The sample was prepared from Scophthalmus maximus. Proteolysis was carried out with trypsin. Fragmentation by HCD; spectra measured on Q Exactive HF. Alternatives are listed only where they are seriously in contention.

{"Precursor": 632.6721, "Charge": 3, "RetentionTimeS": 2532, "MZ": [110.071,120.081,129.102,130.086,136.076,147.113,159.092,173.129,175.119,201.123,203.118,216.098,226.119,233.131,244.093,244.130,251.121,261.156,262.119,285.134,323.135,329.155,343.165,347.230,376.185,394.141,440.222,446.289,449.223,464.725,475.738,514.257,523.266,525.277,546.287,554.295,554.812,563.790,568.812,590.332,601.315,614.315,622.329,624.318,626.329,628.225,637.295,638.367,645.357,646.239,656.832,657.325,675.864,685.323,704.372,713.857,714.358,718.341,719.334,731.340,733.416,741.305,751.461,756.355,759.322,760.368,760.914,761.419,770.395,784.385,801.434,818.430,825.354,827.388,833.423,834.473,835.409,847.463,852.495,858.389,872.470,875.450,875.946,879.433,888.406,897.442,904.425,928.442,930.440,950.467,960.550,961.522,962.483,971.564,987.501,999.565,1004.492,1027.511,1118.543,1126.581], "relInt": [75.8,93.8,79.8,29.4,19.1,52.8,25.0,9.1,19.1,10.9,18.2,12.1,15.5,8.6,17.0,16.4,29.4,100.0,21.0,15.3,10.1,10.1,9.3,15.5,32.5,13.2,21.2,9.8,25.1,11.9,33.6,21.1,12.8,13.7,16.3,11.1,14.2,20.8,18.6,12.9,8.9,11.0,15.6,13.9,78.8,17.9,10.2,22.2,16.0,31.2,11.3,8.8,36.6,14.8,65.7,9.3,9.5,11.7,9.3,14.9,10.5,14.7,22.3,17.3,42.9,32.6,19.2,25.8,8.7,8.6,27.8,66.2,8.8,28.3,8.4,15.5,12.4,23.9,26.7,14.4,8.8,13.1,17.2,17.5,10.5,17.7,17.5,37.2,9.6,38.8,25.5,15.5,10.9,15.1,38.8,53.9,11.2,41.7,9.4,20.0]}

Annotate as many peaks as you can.
261.16,y2
120.08,immonium F
129.10,y1-H2O
626.33,b11(2+)
110.07,immonium H
818.43,b15(2+)
704.37,b13(2+)
999.57,b9
147.11,y1
675.86,b12(2+)
376.19,y3
130.09,y1-NH3
852.50,b8
761.42,b14(2+) isotope
449.22,y8(2+)
638.37,b6
440.22,y8-H2O(2+)
760.91,b14(2+)
568.81,b10(2+)
897.44,y8
879.43,y8-H2O
875.95,b16(2+) isotope
244.13,y2-NH3
546.29,y5
645.36,y6
834.47,b8-H2O
285.13,FH internal
971.56,a9
525.28,b5
875.45,b16(2+)
329.16,b3

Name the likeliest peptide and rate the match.
GDRPVILTFHDVGLN[+0.9840]NK
Certainty: confident, 99%

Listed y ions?
y1, y2, y3, y5, y6 and y8.

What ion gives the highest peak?
The m/z 261.156 peak is y2, meaning the last 2 residues (NK), charge 1+.

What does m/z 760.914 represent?
m/z 760.914, ion b14(2+), the first 14 residues (GDRPVILTFHDVGL), charge 2+.

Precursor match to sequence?
The calculated m/z comes out at 632.6706, for an error of +2.3 ppm.